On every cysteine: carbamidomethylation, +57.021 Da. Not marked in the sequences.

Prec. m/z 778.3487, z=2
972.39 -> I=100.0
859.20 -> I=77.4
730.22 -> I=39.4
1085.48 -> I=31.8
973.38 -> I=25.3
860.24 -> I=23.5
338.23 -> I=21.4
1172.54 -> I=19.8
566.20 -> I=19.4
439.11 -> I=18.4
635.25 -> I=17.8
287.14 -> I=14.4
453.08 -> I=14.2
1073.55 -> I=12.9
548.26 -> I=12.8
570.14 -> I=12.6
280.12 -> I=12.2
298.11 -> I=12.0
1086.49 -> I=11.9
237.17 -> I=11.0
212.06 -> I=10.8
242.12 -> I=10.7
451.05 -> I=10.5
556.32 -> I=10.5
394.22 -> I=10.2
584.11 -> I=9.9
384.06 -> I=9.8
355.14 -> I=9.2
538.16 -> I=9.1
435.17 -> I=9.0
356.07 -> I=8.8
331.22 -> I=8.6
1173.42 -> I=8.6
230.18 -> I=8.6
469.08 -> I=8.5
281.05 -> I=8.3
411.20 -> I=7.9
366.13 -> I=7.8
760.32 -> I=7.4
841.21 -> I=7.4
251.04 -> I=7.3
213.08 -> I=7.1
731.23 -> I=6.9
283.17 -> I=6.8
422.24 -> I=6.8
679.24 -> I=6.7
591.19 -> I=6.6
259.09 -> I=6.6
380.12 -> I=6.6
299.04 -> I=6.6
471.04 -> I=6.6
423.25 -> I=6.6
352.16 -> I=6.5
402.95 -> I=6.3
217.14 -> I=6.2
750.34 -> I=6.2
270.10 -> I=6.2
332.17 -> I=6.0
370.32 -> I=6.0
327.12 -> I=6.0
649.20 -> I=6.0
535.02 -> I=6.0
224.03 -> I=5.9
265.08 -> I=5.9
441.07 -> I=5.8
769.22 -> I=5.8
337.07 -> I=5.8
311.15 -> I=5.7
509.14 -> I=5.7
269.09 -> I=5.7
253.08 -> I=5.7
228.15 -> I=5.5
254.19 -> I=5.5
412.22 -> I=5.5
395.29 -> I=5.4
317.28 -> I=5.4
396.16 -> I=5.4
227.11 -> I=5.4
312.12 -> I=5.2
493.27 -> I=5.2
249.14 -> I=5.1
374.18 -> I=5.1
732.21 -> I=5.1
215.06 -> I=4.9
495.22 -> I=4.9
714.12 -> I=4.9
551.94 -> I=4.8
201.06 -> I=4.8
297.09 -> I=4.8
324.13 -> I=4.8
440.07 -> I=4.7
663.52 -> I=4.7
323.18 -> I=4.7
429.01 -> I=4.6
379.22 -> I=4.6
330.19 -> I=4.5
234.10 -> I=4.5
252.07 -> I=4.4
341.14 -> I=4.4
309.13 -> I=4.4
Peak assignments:
- y2, 338.23
- y3, 439.11
- y4, 570.14
- y5, 730.22
- y6, 859.20
- y7, 972.39
- y8, 1085.48
- y9, 1172.54
- y10++, 635.25
- b3, 230.18
- b4, 287.14
- b5, 384.06
- b6, 471.04
- b7, 584.11
- y3-NH3, 422.24
- b3-H2O, 212.06
- b4-H2O, 269.09
- b4-NH3, 270.10
- b5-H2O, 366.13
- b6-H2O, 453.08
- b7-H2O, 566.20
- b8-H2O, 679.24
- a4, 259.09
- y3 M+1, 440.07
- y5 M+1, 731.23
- y6 M+1, 860.24
- y7 M+1, 973.38
- y8 M+1, 1086.49
- y9 M+1, 1173.42
Rank 1: N(+0.98)GGGPSLIECMTYR (confidence 0.98)
Elemental formula: C64H102N18O23S2 | Precursor mass error: +1.4 ppm | Intensity explained: 54% | Bonds covered: 10 of 13 | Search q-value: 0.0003 | Source protein: Acetoin:2,6-dichlorophenolindophenol oxidoreductase subunit alpha (acoA, O31404) | Location: 234-247 | Taxon: Bacillus subtilis | Order not shown by the fragments: N1-G3, Y13-R14

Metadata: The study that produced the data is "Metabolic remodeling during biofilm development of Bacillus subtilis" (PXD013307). Sample organism: Bacillus subtilis subsp. subtilis NCIB 3610 = ATCC 6051 = DSM 10. Recorded for this sample: strain: NCIB 3610; material: pellicle biofilm cells; time: 28 h. Digest: trypsin. Ion dissociation was performed by HCD. Fragment m/z values are accurate only to about 0.5.